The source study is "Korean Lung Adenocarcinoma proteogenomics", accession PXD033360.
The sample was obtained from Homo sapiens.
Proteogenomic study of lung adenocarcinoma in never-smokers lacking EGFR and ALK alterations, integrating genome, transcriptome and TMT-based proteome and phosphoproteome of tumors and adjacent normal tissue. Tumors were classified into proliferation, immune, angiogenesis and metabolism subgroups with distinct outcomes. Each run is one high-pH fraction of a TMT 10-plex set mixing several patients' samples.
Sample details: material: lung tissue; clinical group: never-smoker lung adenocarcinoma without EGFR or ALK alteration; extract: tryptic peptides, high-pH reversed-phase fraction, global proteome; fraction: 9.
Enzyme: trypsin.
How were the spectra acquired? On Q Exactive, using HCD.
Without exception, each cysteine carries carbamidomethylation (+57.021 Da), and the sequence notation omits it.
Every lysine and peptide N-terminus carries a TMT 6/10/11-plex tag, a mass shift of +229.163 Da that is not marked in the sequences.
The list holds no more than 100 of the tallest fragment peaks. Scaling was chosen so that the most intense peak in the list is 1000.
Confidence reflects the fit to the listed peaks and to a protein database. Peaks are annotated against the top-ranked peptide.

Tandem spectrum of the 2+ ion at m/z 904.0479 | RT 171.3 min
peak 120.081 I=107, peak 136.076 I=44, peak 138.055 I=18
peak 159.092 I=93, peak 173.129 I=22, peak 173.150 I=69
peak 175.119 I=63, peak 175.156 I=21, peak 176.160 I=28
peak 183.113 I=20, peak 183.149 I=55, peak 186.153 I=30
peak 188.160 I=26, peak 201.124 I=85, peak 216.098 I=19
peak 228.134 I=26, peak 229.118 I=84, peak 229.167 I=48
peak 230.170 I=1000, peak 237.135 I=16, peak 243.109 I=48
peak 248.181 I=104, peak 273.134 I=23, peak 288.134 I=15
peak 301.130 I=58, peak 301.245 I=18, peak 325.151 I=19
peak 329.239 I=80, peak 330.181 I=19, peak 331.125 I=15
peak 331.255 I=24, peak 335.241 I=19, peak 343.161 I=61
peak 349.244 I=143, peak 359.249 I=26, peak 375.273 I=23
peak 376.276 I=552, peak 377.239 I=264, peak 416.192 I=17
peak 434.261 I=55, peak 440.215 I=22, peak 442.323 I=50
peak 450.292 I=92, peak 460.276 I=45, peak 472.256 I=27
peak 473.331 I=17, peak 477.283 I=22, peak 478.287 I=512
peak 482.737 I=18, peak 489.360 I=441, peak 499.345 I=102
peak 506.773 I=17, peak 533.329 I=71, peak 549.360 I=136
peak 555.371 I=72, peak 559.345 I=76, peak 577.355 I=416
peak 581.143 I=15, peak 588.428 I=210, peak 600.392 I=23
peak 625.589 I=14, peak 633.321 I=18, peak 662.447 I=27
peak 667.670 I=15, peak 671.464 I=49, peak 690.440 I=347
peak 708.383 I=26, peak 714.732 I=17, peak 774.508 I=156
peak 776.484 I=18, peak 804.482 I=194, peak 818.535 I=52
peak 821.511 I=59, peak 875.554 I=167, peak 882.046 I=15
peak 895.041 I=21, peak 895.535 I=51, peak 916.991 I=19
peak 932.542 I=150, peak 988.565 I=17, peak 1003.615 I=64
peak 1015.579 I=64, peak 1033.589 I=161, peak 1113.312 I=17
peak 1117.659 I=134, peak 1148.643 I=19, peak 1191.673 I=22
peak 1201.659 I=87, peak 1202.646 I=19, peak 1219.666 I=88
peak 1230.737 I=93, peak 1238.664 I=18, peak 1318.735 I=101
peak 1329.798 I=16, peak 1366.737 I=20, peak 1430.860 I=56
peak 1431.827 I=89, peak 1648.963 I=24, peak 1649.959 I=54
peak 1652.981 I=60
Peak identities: 376.276 y1+ | 489.360 y2+ | 588.428 y3+ | 774.508 y4+ | 875.554 y5+ | 1003.615 y6+ | 1117.659 y7+ | 1230.737 y8+ | 1329.798 y9+ | 1430.860 y10+ | 377.239 b1+ | 478.287 b2+ | 577.355 b3+ | 690.440 b4+ | 804.482 b5+ | 932.542 b6+ | 1033.589 b7+ | 1219.666 b8+ | 1318.735 b9+ | 1431.827 b10+ | 359.249 y1-NH3+ | 460.276 b2-H2O+ | 559.345 b3-H2O+ | 1015.579 b7-H2O+ | 1201.659 b8-H2O+ | 1202.646 b8-NH3+ | 349.244 a1+ | 450.292 a2+ | 549.360 a3+ | 662.447 a4+ | 776.484 a5+ | 1191.673 a8+ | 895.041 precursor-H2O++ | 895.535 precursor-NH3++ | 173.129 int. TV-CO | 183.113 int. TV-H2O | 201.124 int. TV | 228.134 int. LN | 243.109 int. NQ | 288.134 int. TW | 416.192 int. QTW | 120.081 imm(F) | 159.092 imm(W) | 230.170 whole tag
Best hit: FTVLNQTWVLK
Probability: 0.99
Calculated mass: 1806.0809 Da | Precursor error: +0.2 ppm | Explained intensity: 76% | Bond coverage: 10 of 10 | Residues the ladder does not order: none